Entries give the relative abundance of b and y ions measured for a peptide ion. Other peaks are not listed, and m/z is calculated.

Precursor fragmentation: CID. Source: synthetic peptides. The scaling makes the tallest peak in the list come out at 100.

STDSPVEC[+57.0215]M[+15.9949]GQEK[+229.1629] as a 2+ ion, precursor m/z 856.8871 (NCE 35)
376.276 26 y1
391.146 5 b4
488.199 3 b5
499.236 2 y6^2+
505.318 21 y2
563.757 3 y7^2+
587.267 15 b6
633.377 5 y3
661.818 100 y9^2+
690.398 29 y4
705.334 58 y10^2+
716.310 16 b7
762.847 8 y11^2+
813.371 4 y12^2+
837.434 21 y5
876.340 6 b8
997.464 53 y6
1023.376 7 b9
1080.397 2 b10
1126.507 62 y7
1208.456 9 b11
1225.575 6 y8
1322.628 12 y9
1337.498 15 b12
1409.660 1 y10

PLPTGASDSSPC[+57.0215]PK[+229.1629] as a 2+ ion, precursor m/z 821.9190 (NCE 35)
376.276 4 y1
473.328 11 y2
537.303 2 b6
553.771 2 y8^2+
617.800 1 y10^2+
624.335 2 b7
633.359 3 y3
668.324 2 y11^2+
716.851 100 y12^2+
730.412 27 y4
739.362 7 b8
773.393 6 y13^2+
904.476 10 y6
913.426 4 b10
1019.503 4 y7
1106.535 7 y8
1170.510 4 b12
1177.572 2 y9
1234.594 3 y10
1267.562 1 b13
1432.694 2 y12

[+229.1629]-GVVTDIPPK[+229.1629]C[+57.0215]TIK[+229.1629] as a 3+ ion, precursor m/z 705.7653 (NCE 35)
287.192 5 b1
376.276 9 y1
386.260 12 b2
485.328 11 b3
489.360 3 y2
554.352 3 y5^2+
586.376 7 b4
590.407 4 y3
602.878 15 y6^2+
651.404 100 y7^2+
683.429 22 b9^2+
701.403 2 b5
707.946 3 y8^2+
750.438 6 y4
763.444 3 b10^2+
765.460 3 y9^2+
813.968 4 b11^2+
814.487 24 b6
815.984 13 y10^2+
865.518 8 y11^2+
870.510 5 b12^2+
915.052 2 y12^2+
1107.696 1 y5
1204.749 6 y6
1301.802 5 y7

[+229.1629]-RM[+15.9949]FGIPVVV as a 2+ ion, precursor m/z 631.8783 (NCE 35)
217.155 4 y2
316.223 1 y3
369.202 1 b4^2+
386.271 2 b1
413.276 13 y4
425.744 7 b5^2+
474.270 13 b6^2+
523.805 65 b7^2+
526.360 1 y5
533.307 1 b2
573.339 100 b8^2+
583.381 6 y6
737.397 1 b4
850.481 30 b5
1046.602 7 b7

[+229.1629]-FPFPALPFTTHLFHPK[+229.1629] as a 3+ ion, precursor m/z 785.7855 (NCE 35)
305.697 2 y3^2+
376.276 26 y1
377.239 26 b1
379.232 1 y4^2+
435.774 1 y5^2+
473.328 100 y2
474.291 21 b2
504.303 16 y6^2+
554.827 3 y7^2+
605.351 5 y8^2+
610.387 21 y3
621.360 13 b3
678.885 5 y9^2+
718.413 7 b4
727.411 32 y10^2+
743.408 35 b11^2+
757.456 75 y4
789.450 8 b5
799.950 44 b12^2+
819.472 3 y12^2+
867.998 28 y13^2+
870.540 20 y5
873.484 56 b13^2+
902.534 51 b6
942.014 52 b14^2+
990.540 63 b15^2+
999.586 4 b7
1007.599 8 y6
1108.646 4 y7
1146.655 6 b8
1209.694 2 y8
1247.703 6 b9
1348.750 12 b10
1356.763 2 y9
1453.815 12 y10
1485.809 1 b11

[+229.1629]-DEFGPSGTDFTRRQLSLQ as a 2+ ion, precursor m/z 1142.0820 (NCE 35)
345.197 8 b1
474.240 11 b2
574.830 11 y9^2+
588.335 1 y5
621.308 13 b3
678.330 13 b4
682.868 1 y11^2+
711.378 2 y12^2+
744.436 9 y6
754.894 1 y13^2+
770.367 2 b12^2+
775.382 3 b5
803.421 5 y14^2+
831.932 7 y15^2+
848.418 6 b13^2+
862.414 7 b6
900.537 2 y7
905.466 25 y16^2+
912.447 4 b14^2+
919.436 5 b7
968.989 5 b15^2+
969.987 100 y17^2+
1001.585 3 y8
1012.505 9 b16^2+
1020.484 9 b8
1069.047 27 b17^2+
1148.653 23 y9
1263.680 2 y10
1282.579 2 b10
1383.627 1 b11
1421.750 2 y12
1539.728 3 b12
1662.856 1 y15
1809.924 1 y16
1938.967 3 y17

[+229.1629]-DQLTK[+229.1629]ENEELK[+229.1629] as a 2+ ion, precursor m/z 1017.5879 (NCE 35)
345.197 7 b1
376.276 15 y1
473.256 10 b2
489.360 18 y2
586.340 5 b3
587.348 1 b6^2+
618.402 13 y3
674.398 4 y7^2+
687.387 6 b4
708.890 5 b8^2+
724.922 6 y8^2+
747.445 5 y4
773.412 11 b9^2+
781.464 5 y9^2+
829.954 10 b10^2+
845.493 100 y10^2+
861.488 21 y5
990.531 7 y6
1044.645 7 b5
1173.688 20 b6
1287.731 8 b7
1347.788 11 y7
1416.773 16 b8
1448.836 12 y8
1545.816 23 b9
1561.920 4 y9
1658.900 18 b10
1689.979 10 y10

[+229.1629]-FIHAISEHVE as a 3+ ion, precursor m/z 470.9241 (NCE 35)
148.060 2 y1
247.129 8 y2
300.635 6 y5^2+
314.194 49 b3^2+
349.713 30 b4^2+
377.239 3 b1
384.188 3 y3
392.695 2 y7^2+
406.255 10 b5^2+
449.771 4 b6^2+
461.225 6 y8^2+
490.323 23 b2
513.230 3 y4
514.292 14 b7^2+
582.822 100 b8^2+
600.262 14 y5
627.382 10 b3
632.356 6 b9^2+
698.419 2 b4
713.346 16 y6
784.384 14 y7
811.503 2 b5
1027.577 5 b7

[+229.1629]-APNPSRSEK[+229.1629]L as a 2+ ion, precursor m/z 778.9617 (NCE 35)
301.207 34 b1
398.260 2 b2
426.748 2 b6^2+
470.264 1 b7^2+
489.360 36 y2
512.303 16 b3
523.314 9 y7^2+
534.785 12 b8^2+
618.402 8 y3
628.862 82 y9^2+
696.388 3 b5
705.434 25 y4
713.414 68 b9^2+
852.489 9 b6
861.536 3 y5
939.521 4 b7
948.568 2 y6
1045.620 20 y7
1068.564 33 b8
1159.663 3 y8
1256.716 100 y9

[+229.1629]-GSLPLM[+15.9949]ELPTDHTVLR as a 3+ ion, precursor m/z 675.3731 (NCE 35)
288.203 1 y2
313.193 1 y5^2+
374.224 3 b2
387.271 1 y3
421.230 1 y7^2+
469.756 39 y8^2+
487.308 61 b3
488.319 17 y4
526.298 21 y9^2+
584.361 3 b4
590.820 4 y10^2+
625.378 16 y5
664.337 4 y11^2+
697.445 39 b5
740.405 4 y6
768.900 4 b12^2+
819.424 3 b13^2+
825.948 4 y14^2+
841.453 9 y7
844.480 4 b6
868.958 3 b14^2+
869.464 3 y15^2+
925.500 4 b15^2+
938.505 100 y8
973.523 24 b7
1051.589 3 y9
1086.607 13 b8
1180.632 3 y10

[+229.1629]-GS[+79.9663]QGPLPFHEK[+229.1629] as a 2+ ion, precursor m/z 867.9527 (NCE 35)
287.192 4 b1
376.276 48 y1
454.190 9 b2
500.295 3 y6^2+
505.318 16 y2
548.821 1 y7^2+
577.332 4 y8^2+
582.249 13 b3
615.797 3 b9^2+
639.270 27 b4
641.361 9 y9^2+
642.377 33 y3
680.318 22 b10^2+
724.860 4 y10^2+
736.323 8 b5
789.446 30 y4
849.407 100 b6
886.498 82 y5
946.460 3 b7
999.582 2 y6
1093.528 15 b8
1096.635 29 y7
1153.657 29 y8
1230.587 8 b9
1281.715 14 y9
1359.630 25 b10
1448.714 3 y10

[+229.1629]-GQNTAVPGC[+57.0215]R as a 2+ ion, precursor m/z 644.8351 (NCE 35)
287.192 5 b1
335.150 1 y2
380.692 1 y7^2+
392.171 2 y3
415.250 7 b2
437.714 1 y8^2+
489.224 57 y4
501.743 2 y9^2+
529.293 8 b3
588.292 9 y5
630.341 11 b4
659.329 9 y6
701.378 53 b5
760.377 8 y7
800.446 100 b6
874.420 9 y8
954.521 2 b8
1002.479 3 y9
1114.551 7 b9

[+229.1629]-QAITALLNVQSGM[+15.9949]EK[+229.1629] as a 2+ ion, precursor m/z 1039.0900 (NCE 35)
358.229 22 b1
376.276 22 y1
429.266 33 b2
542.350 44 b3
643.398 44 b4
709.375 11 y4
714.435 67 b5
796.407 22 y5
827.519 100 b6
860.479 22 y14^2+
924.466 33 y6
940.603 78 b7
1023.534 11 y7
1054.646 44 b8
1137.577 56 y8
1153.714 56 b9
1250.661 44 y9
1281.773 33 b10
1363.745 22 y10
1368.805 11 b11
1434.782 22 y11
1535.830 33 y12
1719.951 11 y14